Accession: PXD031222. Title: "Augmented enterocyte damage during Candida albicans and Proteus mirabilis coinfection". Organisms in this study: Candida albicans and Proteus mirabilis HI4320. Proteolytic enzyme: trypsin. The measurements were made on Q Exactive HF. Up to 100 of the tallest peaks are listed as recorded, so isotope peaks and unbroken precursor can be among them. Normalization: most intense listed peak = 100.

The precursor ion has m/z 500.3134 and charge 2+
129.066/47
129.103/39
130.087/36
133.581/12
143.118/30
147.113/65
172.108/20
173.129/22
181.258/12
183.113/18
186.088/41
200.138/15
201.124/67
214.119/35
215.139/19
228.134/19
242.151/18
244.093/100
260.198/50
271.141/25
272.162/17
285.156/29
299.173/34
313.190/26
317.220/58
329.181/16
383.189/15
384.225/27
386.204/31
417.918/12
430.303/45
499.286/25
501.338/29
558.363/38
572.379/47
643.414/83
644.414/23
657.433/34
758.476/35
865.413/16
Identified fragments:
| m/z | ion |
|---|---|
| 147.11 | y1 +K |
| 260.20 | y2 +I |
| 558.36 | y5 +ANI |
| 657.43 | y6 +V |
| 758.48 | y7 +T |
| 129.07 | b2 +AG |
| 242.15 | b3 +L |
| 129.10 | y1-H2O |
| 130.09 | y1-NH3 |
| 272.16 | internal GLT |
| 285.16 | internal VAN |
| 299.17 | internal ANI |
| 386.20 | internal TVAN |
Call: AGLTVANIIK
Reliability: confident
Modified residues: none | Molecular formula: C45H82N12O13 | Calculated mass: 998.6124 Da | Error: -0.2 ppm | Share of listed intensity explained: 36% | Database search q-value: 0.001 | From protein: Endoribonuclease (tdcF, B4F2L9) | Residues: 65-74 | Species: Proteus mirabilis | Order not shown by the fragments: A1-G2, A6-I8
Likely co-fragmented peptide: AGDIAAAIGLK, 2+, precursor 500.30. Ions: b3 244.09, y3 317.22, y4 430.30, y5 501.34, y6 572.38, y7 643.41